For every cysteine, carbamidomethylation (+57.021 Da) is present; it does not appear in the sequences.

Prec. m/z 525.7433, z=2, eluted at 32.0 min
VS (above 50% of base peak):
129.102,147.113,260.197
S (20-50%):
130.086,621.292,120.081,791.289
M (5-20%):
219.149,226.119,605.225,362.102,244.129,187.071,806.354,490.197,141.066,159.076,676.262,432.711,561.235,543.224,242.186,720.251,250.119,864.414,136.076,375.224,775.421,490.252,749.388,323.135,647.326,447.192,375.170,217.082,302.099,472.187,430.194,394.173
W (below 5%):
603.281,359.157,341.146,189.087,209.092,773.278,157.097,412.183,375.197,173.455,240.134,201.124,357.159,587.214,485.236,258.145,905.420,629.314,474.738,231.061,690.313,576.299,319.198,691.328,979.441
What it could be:
- ADDKMDDIK (confidence 99%)
Molecular formula: C42H71N11O18S; Calculated monoisotopic mass: 1049.4699 Da; Intensity explained: 69%; Backbone bonds with an ion: 8 of 8; Organism: Fusobacterium nucleatum; Observed mass: 1049.472 Da
Peaks accounted for:
* 129.102 = y1-H2O
* 130.086 = y1-NH3
* 147.113 = y1
* 159.076 = a2
* 187.071 = b2
* 231.061 = int DD
* 242.186 = y2-H2O
* 244.129 = int DK
* 260.197 = y2
* 302.099 = b3
* 359.157 = int DDK
* 362.102 = int MDD
* 375.170 = int DKM
* 375.197 = y6^2
* 375.224 = y3
* 412.183 = b4-H2O
* 430.194 = b4
* 432.711 = y7^2
* 490.197 = int DDKM
* 490.252 = y4
* 543.224 = b5-H2O
* 561.235 = b5
* 603.281 = y5-H2O
* 621.292 = y5
* 676.262 = b6
* 749.388 = y6
* 773.278 = b7-H2O
* 791.289 = b7
* 864.414 = y7
* 979.441 = y8

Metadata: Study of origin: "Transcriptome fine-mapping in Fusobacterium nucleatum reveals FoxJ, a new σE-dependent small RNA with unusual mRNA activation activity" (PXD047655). The sample material stems from Fusobacterium nucleatum subsp. nucleatum ATCC 23726. Conditions of this sample: strain: ATCC 23726; material: cells; genome: NZ_CP028109.1. Proteolytic enzyme: trypsin. Spectra were recorded on Orbitrap Fusion using HCD fragmentation.